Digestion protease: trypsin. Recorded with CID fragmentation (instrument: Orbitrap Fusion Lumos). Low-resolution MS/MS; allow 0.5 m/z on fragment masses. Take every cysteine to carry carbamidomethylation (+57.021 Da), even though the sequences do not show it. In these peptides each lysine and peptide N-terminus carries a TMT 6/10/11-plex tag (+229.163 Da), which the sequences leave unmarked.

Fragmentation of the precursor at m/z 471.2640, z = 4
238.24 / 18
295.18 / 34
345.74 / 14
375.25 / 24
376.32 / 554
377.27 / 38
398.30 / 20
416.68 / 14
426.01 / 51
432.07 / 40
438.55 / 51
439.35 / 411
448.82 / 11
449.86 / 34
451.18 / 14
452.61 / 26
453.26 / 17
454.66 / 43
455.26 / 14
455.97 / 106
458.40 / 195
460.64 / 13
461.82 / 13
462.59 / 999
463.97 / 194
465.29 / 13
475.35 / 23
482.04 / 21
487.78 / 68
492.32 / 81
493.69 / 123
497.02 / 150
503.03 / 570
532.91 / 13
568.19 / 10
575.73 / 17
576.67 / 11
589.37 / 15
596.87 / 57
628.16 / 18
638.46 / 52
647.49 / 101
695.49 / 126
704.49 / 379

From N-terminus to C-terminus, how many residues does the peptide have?
13 residues in total.

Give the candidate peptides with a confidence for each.
- FDLHHANAGTNVK	very strong

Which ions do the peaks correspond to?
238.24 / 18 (n/a)
295.18 / 34 (y3++)
345.74 / 14 (n/a)
375.25 / 24 (n/a)
376.32 / 554 (y1)
377.27 / 38 (n/a)
398.30 / 20 (n/a)
416.68 / 14 (n/a)
426.01 / 51 (n/a)
432.07 / 40 (n/a)
438.55 / 51 (n/a)
439.35 / 411 (n/a)
448.82 / 11 (n/a)
449.86 / 34 (n/a)
451.18 / 14 (n/a)
452.61 / 26 (n/a)
453.26 / 17 (n/a)
454.66 / 43 (n/a)
455.26 / 14 (n/a)
455.97 / 106 (n/a)
458.40 / 195 (n/a)
460.64 / 13 (n/a)
461.82 / 13 (n/a)
462.59 / 999 (n/a)
463.97 / 194 (n/a)
465.29 / 13 (n/a)
475.35 / 23 (y2)
482.04 / 21 (n/a)
487.78 / 68 (n/a)
492.32 / 81 (b2)
493.69 / 123 (y8-H2O++ or y8-NH3++)
497.02 / 150 (n/a)
503.03 / 570 (n/a)
532.91 / 13 (n/a)
568.19 / 10 (n/a)
575.73 / 17 (n/a)
576.67 / 11 (n/a)
589.37 / 15 (n/a)
596.87 / 57 (b9++)
628.16 / 18 (n/a)
638.46 / 52 (b10-H2O++)
647.49 / 101 (b10++)
695.49 / 126 (b11-H2O++)
704.49 / 379 (b11++)

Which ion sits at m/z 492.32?
The peak at m/z 492.32 is the ion b2, which here means the first 2 residues (FD), charge 1+.